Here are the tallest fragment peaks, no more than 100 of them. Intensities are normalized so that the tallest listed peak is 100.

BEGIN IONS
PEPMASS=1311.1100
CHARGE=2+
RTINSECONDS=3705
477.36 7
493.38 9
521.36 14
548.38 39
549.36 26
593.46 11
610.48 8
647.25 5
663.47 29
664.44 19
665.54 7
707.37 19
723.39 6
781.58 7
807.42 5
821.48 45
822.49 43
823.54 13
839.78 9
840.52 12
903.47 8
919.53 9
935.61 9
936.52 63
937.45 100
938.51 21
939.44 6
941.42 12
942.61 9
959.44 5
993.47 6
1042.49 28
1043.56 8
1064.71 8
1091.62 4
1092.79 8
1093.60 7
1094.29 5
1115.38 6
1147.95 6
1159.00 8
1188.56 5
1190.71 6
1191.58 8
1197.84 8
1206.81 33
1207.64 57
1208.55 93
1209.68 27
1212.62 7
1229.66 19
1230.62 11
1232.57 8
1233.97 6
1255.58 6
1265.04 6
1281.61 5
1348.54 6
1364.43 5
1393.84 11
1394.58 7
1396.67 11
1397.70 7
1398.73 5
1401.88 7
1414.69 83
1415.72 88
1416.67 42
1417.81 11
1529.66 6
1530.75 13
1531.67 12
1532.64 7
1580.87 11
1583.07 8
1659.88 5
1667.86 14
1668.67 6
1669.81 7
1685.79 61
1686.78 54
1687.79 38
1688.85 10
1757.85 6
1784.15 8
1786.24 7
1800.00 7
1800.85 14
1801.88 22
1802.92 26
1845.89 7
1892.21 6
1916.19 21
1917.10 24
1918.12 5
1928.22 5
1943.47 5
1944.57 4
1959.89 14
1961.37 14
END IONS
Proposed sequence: (+229.16)-QYANDN(+0.98)GVDGEWTYDDATK(+229.16), probability 0.80; else (+229.16)-QYAN(+0.98)DNGVDGEWTYDDATK(+229.16), probability 0.10
The site of the modification is ambiguous.
Protein: Immunoglobulin G-binding protein G (spg, P06654)
Annotated peaks (best match): y2 at 477.36, a2 at 493.38, b2 at 521.36, y3 at 548.38, y4 at 663.47, b5 at 821.48, b6-NH3 at 919.53, b6 at 936.52, y6 at 941.42, y6 13C at 942.61, b7 at 993.47, b9-NH3 at 1190.71, b9 at 1207.64, y10-H2O at 1396.67, y10 at 1414.69, y10 13C at 1415.72, y11 at 1529.66, y13-H2O at 1667.86, y13-H2O 13C at 1668.67, y13 at 1685.79, y13 13C at 1686.78, y14 at 1800.85

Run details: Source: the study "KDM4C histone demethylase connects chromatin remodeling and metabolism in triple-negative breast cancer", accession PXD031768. Species sampled: Homo sapiens. Peptides were produced with trypsin as the protease. Instrument: LTQ Orbitrap Velos (fragmentation by CID). Fragments were measured at unit resolution, so match them within 0.5 m/z.